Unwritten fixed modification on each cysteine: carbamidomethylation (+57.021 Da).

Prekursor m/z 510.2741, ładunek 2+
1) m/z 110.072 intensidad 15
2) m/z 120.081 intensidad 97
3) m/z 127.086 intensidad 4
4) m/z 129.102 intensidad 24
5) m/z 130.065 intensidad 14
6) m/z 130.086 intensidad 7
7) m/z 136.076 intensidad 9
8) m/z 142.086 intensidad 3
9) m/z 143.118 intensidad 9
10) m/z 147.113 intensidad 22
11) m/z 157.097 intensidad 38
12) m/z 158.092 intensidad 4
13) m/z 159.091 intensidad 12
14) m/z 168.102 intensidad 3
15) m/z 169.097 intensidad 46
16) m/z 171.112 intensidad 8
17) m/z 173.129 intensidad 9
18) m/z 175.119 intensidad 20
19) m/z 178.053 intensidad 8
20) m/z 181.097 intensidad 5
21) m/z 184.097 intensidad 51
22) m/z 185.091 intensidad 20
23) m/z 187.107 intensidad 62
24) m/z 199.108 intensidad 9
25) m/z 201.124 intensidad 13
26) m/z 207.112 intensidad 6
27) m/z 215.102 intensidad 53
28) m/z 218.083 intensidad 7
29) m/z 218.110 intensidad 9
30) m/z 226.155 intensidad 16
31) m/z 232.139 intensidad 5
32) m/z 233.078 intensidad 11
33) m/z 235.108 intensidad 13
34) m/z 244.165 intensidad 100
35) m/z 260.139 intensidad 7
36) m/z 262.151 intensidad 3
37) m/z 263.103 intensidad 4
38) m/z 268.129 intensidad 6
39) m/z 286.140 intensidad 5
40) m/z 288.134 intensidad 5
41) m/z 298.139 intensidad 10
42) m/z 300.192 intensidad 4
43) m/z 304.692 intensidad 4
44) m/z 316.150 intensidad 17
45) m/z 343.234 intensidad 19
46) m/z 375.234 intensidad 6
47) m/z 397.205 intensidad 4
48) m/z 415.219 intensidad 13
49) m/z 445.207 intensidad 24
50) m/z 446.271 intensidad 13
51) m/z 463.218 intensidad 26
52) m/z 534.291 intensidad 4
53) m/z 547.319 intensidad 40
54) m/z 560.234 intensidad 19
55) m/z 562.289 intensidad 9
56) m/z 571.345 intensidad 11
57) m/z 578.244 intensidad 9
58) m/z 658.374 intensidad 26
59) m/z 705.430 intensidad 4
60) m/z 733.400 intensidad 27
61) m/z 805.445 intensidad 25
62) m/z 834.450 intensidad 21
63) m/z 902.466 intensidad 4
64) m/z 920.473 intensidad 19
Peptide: VDFSK[+100.0160]VPK - 99%
Mods: succinylation on K5; Chemical formula: C47H74N10O15; Theoretical neutral mass: 1018.5335 Da; Intensity explained: 50%; Protein match: Acetyl-CoA acetyltransferase, mitochondrial (Acat1, Q8QZT1); Location: 256-263; Species: Mus musculus
Peak labels: 147.113 [y1+]; 244.165 [y2+]; 343.234 [y3+]; 571.345 [y4+]; 658.374 [y5+]; 805.445 [y6+]; 920.473 [y7+]; 215.102 [b2+]; 129.102 [y1-H2O+]; 130.086 [y1-NH3+]; 226.155 [y2-H2O+]; 902.466 [y7-H2O+]; 187.107 [a2+]; 415.219 [internal SK[+100.0160]V]; 445.207 [internal FSK[+100.0160]-H2O]; 463.218 [internal FSK[+100.0160]]; 562.289 [internal FSK[+100.0160]V]; 578.244 [internal DFSK[+100.0160]]; 120.081 [imm. F]

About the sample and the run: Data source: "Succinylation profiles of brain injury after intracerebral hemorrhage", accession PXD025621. Sample organism: Mus musculus. Sample conditions: strain: C57BL/6; material: brain tissue; treatment: sham (saline injection); time: 3 days after surgery; extract: succinyllysine-enriched peptides. Protease for the digest: trypsin. How were the spectra acquired? On Q Exactive HF, using HCD.